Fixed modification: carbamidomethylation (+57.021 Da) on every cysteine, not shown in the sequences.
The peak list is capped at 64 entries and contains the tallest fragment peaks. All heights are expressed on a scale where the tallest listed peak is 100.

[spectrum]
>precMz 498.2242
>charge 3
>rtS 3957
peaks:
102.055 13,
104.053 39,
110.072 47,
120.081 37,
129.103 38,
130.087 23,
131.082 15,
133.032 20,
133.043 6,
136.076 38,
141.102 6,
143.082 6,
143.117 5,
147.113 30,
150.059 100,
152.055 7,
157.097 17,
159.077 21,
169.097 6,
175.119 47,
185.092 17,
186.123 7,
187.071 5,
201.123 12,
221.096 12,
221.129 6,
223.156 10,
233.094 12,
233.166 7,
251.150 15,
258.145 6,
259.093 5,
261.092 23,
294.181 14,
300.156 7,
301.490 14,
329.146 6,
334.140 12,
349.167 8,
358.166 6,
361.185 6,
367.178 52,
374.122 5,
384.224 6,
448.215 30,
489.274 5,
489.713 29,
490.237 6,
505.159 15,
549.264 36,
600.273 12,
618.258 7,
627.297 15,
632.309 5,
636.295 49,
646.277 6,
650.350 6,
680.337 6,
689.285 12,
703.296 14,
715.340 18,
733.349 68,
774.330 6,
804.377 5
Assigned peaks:
102.055,Imm-E
104.053,Imm-M
175.119,y1
233.094,a2
261.092,b2
300.156,internal DLA
361.185,y3
367.178,y7²⁺
374.122,internal EED
448.215,y4
505.159,b4
549.264,y5
636.295,y6
689.285,b6
715.340,y7-H2O
733.349,y7
804.377,y8
Candidate sequences:
  MEEDLAAPSTSADR 99%
Theoretical neutral mass: 1491.6511 Da
Matched intensity: 38%
Backbone bonds with an ion: 9 of 13
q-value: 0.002
Measured neutral mass: 1491.651 Da

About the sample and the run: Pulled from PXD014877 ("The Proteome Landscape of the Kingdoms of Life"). Recorded for this sample: organism: Gallus gallus; fraction: high-pH fraction 7. Peptides were produced with trypsin as the protease. The instrument in this experiment was Q Exactive; ions were fragmented by HCD.